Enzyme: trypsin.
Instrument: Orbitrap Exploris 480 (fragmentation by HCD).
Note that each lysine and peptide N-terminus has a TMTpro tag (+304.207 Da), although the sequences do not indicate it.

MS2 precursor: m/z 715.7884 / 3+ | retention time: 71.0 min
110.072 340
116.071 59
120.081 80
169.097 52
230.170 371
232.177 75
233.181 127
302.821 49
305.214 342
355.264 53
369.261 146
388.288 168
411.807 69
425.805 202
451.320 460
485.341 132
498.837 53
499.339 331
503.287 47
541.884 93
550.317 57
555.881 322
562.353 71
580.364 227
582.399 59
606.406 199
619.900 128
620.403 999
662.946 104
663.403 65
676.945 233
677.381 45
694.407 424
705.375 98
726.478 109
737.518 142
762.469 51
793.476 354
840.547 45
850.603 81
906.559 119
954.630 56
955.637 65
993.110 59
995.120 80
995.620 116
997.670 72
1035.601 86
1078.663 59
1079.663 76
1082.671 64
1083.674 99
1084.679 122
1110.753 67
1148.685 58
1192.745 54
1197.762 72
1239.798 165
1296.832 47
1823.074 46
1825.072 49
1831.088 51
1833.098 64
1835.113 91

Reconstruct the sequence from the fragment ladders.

Precursor m/z = 715.7884, charge = 3+, neutral mass = 2144.343 Da.

Starting from water plus a proton (19.018), the y series reads from the C-terminus:
y1 451.320: +432.302 = K(+304.21)
y2 580.364: +129.044 = E
y3 694.407: +114.043 = N
y4 793.476: +99.069 = V
y5 906.559: +113.083 = L/I
y6 1035.601: +129.042 = E
y7 1148.685: +113.084 = L/I
Remaining mass between the last y ion and MH+: 996.67 = a gap, not read here

For the b series, read from the N-terminus and start from a proton (1.007):
b1 737.518: +736.511 = K(+304.21) with the terminal +304.21
b2 850.603: +113.085 = L/I
b3 997.670: +147.067 = F
b4 1110.753: +113.083 = L/I
b5 1239.798: +129.045 = E

Peptide matched to the spectrum: KLFLEIVNEK, computed mass 2144.339 Da. Note that the steps do not separate L from I.

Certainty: 99%
Identified fragments: [(120.081, "immonium F"), (305.214, "intact tag"), (369.261, "b1++"), (425.805, "b2++"), (451.320, "y1"), (499.339, "b3++"), (503.287, "int. LFLE"), (555.881, "b4++"), (562.353, "y2-H2O"), (580.364, "y2"), (620.403, "b5++"), (676.945, "b6++"), (677.381, "y3-NH3"), (694.407, "y3"), (726.478, "b7++"), (737.518, "b1"), (793.476, "y4"), (850.603, "b2"), (906.559, "y5"), (997.670, "b3"), (1035.601, "y6"), (1110.753, "b4"), (1148.685, "y7"), (1239.798, "b5")]